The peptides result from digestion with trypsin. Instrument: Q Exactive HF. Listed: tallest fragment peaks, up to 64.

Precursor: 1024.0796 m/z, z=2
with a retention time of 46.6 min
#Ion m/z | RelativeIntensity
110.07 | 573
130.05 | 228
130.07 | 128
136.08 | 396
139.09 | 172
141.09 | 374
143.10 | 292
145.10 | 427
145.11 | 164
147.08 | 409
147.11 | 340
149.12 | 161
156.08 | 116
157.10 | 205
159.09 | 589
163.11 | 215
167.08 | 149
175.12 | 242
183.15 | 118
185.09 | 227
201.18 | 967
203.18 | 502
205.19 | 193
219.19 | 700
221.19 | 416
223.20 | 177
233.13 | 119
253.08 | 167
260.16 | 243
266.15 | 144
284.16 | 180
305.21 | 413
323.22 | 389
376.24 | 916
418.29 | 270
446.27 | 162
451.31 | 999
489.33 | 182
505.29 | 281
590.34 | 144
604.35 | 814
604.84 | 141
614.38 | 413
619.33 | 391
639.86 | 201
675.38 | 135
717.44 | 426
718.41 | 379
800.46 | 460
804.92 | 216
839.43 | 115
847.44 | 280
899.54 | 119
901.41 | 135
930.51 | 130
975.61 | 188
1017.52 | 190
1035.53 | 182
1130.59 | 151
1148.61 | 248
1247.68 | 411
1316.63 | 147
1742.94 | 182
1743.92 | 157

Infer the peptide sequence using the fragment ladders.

A neutral mass of 2046.145 Da follows from the precursor at m/z 1024.0796 with charge 2+.

From the C-terminus, the y series, with water plus one proton (19.018) as its origin:
y1 451.31: +432.29 = K(+304.21)
y2 614.38: +163.07 = Y
y3 800.46: +186.08 = W
y4 899.54: +99.08 = V
Remaining mass between the last y ion and MH+: 1147.61 = an unassigned stretch

Take a proton (1.007) as the start and read the b series from the N-terminus:
b1 376.24: +375.23 = A with the terminal +304.21
b2 505.29: +129.05 = E
b3 619.33: +114.04 = N
b4 718.41: +99.08 = V
b5 847.44: +129.03 = E
b7 1035.53: +188.09 = a gap consistent with S + T
b8 1148.61: +113.08 = L/I
b9 1247.68: +99.07 = V
Final b -> MH+ less water: 781.46 = an unassigned stretch

The steps fix (itraq8)-AENVE(188.09 Da)LVWYK(itraq8), where a mass stands for residues that they leave open. Mass does not tell L from I, so L stands for either.

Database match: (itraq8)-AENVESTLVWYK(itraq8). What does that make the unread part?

- ST: calculated 188.080, observed 188.09
The whole peptide comes to 2046.125 Da, against 2046.145 measured.

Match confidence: 90%
Fragment annotation:
  451.31 y(1)
  614.38 y(2)
  800.46 y(3)
  899.54 y(4)
  376.24 b(1)
  505.29 b(2)
  619.33 b(3)
  718.41 b(4)
  847.44 b(5)
  1035.53 b(7)
  1148.61 b(8)
  1247.68 b(9)
  1017.52 b(7)-H2O
  1130.59 b(8)-H2O
  136.08 Y immonium
  159.09 W immonium